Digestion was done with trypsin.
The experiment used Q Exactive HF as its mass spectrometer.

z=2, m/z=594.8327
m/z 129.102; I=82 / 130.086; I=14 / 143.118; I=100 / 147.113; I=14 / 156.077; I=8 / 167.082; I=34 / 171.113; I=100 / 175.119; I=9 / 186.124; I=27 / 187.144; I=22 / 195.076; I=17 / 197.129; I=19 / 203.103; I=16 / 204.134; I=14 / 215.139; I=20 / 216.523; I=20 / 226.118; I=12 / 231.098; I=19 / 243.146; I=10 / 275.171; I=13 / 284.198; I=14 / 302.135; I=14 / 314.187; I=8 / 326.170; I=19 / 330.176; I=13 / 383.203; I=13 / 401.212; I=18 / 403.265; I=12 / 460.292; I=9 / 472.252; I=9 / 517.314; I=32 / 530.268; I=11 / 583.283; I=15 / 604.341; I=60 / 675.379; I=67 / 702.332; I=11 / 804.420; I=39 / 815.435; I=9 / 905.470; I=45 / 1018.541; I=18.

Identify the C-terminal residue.
Lysine, i.e. K.

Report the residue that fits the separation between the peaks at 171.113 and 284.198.
The distance between the peaks is 113.085, which fits the residue mass of leucine or isoleucine (L/I), 113.084.

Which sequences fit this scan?
AVLTEASGGKAGK
Confidence in the match: almost certain, 99%

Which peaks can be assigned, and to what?
y1-H2O (129.102), y1-NH3 (130.086), a2 (143.118), y1 (147.113), b2 (171.113), y2-H2O (186.124), int LT-CO (187.144), int LT-H2O (197.129), int TE-CO (203.103), y2 (204.134), int LT (215.139), int TE (231.098), int GGK (243.146), y3 (275.171), b3 (284.198), int TEA (302.135), int SGGK (330.176), y4 (403.265), y5 (460.292), y6 (517.314), y7 (604.341), y8 (675.379), y9 (804.420), y10 (905.470), y11 (1018.541)

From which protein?
Cofilin (ALT_6875, A0AAN6BPC4, Aspergillus lentulus), residues 147 to 159; the same sequence is also encoded elsewhere (other genes: 1).

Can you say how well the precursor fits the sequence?
The deviation from the calculated m/z of 594.8328 is -0.1 ppm.